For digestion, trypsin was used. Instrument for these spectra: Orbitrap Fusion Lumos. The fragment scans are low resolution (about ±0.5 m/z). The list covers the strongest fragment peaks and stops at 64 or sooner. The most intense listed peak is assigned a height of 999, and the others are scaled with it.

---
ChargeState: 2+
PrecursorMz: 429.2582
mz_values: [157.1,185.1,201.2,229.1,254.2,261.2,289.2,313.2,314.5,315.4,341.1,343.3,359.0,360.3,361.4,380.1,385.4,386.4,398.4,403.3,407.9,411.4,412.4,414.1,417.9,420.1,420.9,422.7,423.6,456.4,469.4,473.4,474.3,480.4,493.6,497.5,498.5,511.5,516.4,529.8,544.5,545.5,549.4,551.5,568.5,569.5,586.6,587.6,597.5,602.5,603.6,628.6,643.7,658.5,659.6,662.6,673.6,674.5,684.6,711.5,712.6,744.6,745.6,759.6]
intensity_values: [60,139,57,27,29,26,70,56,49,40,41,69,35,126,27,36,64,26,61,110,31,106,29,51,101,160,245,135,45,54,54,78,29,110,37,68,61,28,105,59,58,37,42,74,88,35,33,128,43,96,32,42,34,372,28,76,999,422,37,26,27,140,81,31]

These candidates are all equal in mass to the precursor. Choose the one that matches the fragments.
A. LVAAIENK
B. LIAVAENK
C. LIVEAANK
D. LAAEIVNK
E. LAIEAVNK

Best fit: D
Matches among the b and y ions: 4 for A, 4 for B, 5 for C, 11 for D and 8 for E.

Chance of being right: 99%
Explained peaks: y2 (261.2), y3 (360.3), y4 (473.4), y5 (602.5), y6 (673.6), y7 (744.6), b2 (185.1), b4 (385.4), b6 (597.5), b7 (711.5), y3-NH3 (343.3), y4-NH3 (456.4), b5-H2O (480.4), y3 M+1 (361.4), y4 M+1 (474.3), y5 M+1 (603.6), y6 M+1 (674.5), y7 M+1 (745.6)